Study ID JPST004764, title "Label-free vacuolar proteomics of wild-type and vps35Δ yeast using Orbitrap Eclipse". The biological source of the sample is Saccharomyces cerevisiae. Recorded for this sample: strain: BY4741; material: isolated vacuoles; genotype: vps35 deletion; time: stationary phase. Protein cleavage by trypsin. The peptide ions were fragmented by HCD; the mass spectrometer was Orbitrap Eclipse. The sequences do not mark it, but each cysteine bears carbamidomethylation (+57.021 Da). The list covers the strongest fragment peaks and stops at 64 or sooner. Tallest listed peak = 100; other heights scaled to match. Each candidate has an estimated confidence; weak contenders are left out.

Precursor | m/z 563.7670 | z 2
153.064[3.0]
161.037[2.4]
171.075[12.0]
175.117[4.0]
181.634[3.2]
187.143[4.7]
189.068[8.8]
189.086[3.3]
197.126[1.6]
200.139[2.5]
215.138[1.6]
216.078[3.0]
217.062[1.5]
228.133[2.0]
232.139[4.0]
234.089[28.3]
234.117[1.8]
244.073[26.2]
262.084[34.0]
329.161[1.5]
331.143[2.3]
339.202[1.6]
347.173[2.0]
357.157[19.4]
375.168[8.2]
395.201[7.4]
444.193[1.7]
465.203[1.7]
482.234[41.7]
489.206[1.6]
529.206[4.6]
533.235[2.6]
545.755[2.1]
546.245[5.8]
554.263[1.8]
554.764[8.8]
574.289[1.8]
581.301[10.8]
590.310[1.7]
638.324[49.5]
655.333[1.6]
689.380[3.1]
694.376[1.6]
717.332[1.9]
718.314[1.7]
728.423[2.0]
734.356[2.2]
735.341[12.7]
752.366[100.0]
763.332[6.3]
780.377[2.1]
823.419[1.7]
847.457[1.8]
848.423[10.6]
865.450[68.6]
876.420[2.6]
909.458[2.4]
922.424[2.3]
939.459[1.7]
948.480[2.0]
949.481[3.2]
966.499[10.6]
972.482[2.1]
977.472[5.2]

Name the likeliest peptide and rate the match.
* CTINGVSYGR, 99%

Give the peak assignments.
mz,ion
175.12,y_1
232.14,y_2
395.20,y_3
482.23,y_4
581.30,y_5
638.32,y_6
752.37,y_7
865.45,y_8
966.50,y_9
262.08,b_2
375.17,b_3
489.21,b_4
465.20,y_4-NH3
734.36,y_7-H2O
735.34,y_7-NH3
848.42,y_8-NH3
948.48,y_9-H2O
949.48,y_9-NH3
244.07,b_2-H2O
357.16,b_3-H2O
529.21,b_5-NH3
234.09,a_2
347.17,a_3
554.76,precursor-H2O^2
187.14,internal TI-CO
197.13,internal TI-H2O
200.14,internal IN-CO
215.14,internal TI
228.13,internal IN

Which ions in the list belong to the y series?
y1, y2, y3, y4, y5, y6, y7, y8 and y9.

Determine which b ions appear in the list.
b2, b3 and b4.